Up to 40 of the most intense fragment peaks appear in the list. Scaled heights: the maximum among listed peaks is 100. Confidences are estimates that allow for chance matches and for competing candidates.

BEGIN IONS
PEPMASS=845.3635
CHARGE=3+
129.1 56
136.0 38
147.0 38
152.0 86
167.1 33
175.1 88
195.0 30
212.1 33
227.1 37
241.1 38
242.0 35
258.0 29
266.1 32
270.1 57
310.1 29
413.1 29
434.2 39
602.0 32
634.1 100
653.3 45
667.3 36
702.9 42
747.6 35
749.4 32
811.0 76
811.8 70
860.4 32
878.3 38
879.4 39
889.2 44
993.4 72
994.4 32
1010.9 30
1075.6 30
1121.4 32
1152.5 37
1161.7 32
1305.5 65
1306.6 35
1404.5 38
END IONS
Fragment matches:
ion	m/z
a2	147.0
y1	175.1
y2-H2O	258.0
y11^3	413.1
y4	434.2
y6	634.1
y12-H3PO4^2	653.3
y7	749.4
y8	878.3
y9	993.4
y19-H3PO4^2	1010.9
y10	1121.4
ID: SSIQEDGVSEVS[+79.9663]DKDEDSLASTR
Probability: 98%
Chemical formula: C97H161N28O49P | Error: -0.7 ppm | Cleavages seen: 8 of 22 | Protein match: tRNA methyltransferase 10 homolog C (Trmt10c, Q3UFY8) | Position in protein: 68-90 | Measured neutral mass: 2533.069 Da

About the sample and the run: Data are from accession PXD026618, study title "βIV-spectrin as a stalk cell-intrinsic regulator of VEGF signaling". Source species: Mus musculus. The sample: material: endothelial cells; extract: phosphopeptide enrichment, TiO2. Acquired on Orbitrap Fusion Lumos. Expect fragment mass errors of up to 0.5 m/z.